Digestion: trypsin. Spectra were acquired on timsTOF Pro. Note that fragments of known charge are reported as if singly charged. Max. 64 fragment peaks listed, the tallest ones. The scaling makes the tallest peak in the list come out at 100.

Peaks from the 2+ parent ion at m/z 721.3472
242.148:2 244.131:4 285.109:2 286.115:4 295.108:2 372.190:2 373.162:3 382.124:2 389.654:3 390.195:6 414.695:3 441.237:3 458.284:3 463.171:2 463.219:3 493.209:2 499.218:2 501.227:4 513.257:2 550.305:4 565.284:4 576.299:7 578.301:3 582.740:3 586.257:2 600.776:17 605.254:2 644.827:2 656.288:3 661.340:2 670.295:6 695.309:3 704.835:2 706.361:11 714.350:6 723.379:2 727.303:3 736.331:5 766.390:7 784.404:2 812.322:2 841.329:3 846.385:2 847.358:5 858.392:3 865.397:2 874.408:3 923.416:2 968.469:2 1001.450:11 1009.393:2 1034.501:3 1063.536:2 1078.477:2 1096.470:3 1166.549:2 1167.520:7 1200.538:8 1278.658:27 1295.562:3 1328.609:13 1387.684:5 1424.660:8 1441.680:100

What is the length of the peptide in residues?
Residue count: 12.

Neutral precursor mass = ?
From (m/z − 1.00728) × 2 we get 1440.680 Da.

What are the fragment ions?
242.148  b(2)
372.190  y(3)-H2O
390.195  y(3)
441.237  b(4)
501.227  y(8)^2
550.305  a(5)
576.299  y(5)
578.301  b(5)
600.776  y(10)^2
656.288  y(11)-NH3^2
706.361  b(6)
736.331  y(6)
846.385  y(7)-H2O
847.358  y(7)-NH3
1001.450  y(8)
1034.501  b(9)-H2O
1166.549  b(10)
1200.538  y(10)
1295.562  b(11)
1328.609  y(11)
1441.680  precursor

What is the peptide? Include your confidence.
LQAQHQC[Carbamidomethyl]SVNEK
Conf.: almost certain

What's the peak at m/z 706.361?
The peak at m/z 706.361 belongs to b(6), i.e. the first 6 residues (LQAQHQ), charge 1+.

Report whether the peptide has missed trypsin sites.
No site was missed.

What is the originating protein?
Coiled-coil domain-containing protein 136 (Ccdc136, Q3TVA9), residues 423 to 434.

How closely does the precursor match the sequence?
+1.3 ppm, based on a calculated m/z of 721.3463.